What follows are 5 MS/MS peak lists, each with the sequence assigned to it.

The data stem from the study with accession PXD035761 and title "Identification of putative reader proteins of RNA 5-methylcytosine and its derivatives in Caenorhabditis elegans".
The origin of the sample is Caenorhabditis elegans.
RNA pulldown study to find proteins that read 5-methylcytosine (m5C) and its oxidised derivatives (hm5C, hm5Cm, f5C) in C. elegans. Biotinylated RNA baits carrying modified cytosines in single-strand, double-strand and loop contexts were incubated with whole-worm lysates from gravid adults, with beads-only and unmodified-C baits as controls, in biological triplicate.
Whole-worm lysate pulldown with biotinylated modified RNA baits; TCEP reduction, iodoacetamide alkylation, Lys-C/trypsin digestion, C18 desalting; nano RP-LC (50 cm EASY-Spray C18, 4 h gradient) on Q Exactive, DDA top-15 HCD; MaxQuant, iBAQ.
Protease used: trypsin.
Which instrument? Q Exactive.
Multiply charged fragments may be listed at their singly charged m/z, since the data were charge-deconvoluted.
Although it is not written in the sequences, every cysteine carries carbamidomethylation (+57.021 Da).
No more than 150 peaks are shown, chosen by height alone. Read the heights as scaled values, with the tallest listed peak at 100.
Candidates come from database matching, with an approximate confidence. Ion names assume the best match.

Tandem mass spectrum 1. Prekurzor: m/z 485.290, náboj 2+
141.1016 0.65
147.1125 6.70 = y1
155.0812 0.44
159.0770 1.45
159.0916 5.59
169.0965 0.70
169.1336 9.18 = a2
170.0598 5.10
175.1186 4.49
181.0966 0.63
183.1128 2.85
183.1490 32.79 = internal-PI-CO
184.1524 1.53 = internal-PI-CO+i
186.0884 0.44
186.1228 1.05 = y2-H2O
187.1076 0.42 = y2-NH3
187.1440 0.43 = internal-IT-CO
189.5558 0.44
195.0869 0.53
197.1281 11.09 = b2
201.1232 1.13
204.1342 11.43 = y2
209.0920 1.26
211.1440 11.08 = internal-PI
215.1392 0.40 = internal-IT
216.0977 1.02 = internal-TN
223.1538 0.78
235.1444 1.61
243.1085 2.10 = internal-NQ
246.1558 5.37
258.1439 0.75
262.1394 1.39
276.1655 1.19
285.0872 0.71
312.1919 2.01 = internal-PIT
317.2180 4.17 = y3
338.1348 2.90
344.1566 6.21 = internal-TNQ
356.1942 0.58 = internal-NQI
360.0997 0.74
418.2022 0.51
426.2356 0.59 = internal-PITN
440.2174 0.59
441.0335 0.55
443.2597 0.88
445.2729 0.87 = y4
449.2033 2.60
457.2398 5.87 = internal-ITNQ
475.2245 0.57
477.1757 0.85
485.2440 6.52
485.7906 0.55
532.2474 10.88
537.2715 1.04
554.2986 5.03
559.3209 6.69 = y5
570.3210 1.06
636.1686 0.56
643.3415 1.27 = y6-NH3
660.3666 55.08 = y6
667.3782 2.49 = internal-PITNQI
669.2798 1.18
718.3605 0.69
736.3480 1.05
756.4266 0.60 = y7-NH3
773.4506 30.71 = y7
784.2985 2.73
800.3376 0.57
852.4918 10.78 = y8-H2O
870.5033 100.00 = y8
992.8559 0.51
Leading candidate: VPITNQIGK - 99%
Source protein: Isobutyryl-CoA dehydrogenase, mitochondrial (acdh-9, Q95YB2); Position in protein: 241-249; Protein's organism: Caenorhabditis elegans

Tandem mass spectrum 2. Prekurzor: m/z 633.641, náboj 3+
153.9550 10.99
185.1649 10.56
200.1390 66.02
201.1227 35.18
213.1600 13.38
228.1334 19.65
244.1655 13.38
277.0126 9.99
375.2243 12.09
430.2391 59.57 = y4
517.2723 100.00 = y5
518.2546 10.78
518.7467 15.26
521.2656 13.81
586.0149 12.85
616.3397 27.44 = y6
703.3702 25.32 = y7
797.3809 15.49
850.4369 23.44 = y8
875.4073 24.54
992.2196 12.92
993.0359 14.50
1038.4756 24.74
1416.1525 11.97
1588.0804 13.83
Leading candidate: LQNMGINYDFSVSGTPR - 90%
Source protein: RRM domain-containing protein (nifk-1, Q22135); Position in protein: 166-182; Protein's organism: Caenorhabditis elegans

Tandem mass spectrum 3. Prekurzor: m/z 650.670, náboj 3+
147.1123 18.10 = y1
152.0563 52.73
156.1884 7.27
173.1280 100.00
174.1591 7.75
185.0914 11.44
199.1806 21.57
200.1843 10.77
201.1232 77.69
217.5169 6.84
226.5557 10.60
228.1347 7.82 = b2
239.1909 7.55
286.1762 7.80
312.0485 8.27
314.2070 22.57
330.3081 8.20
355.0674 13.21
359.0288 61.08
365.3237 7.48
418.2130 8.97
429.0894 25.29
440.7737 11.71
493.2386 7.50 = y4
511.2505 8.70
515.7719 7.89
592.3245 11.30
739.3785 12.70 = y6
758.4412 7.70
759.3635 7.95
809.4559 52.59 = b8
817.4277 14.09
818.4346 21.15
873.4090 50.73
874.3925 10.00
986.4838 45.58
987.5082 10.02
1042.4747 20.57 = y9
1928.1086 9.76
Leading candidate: LNRLPSAGVGDMFVCSVK - 90%
Source protein: Large ribosomal subunit protein uL14 (rpl-23, P48158); Position in protein: 49-66; Protein's organism: Caenorhabditis elegans

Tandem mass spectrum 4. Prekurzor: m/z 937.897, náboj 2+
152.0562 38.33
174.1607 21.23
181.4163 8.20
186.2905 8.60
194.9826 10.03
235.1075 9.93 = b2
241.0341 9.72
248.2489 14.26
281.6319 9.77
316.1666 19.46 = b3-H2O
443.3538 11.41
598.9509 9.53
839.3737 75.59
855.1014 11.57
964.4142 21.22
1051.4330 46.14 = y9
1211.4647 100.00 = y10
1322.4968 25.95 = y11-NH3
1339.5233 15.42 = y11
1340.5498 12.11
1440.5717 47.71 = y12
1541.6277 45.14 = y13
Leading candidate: FSVTTQCSGEDDEMLR - 90%
Source protein: TruB_N domain-containing protein (CELE_Y43B11AR.3, Q9N3X3); Position in protein: 215-230; Protein's organism: Caenorhabditis elegans

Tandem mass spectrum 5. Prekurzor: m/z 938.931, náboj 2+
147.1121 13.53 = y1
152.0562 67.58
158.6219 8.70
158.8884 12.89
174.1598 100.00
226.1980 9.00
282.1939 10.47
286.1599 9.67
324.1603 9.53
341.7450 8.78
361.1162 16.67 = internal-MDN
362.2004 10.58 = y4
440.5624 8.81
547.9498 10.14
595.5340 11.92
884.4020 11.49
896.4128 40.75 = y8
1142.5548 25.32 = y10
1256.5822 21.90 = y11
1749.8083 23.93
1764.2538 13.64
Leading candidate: LMDNFNFVNEQYGASK - 90%
Source protein: SERPIN domain-containing protein (CELE_F15D3.4, Q9XVQ1); Position in protein: 552-567; Protein's organism: Caenorhabditis elegans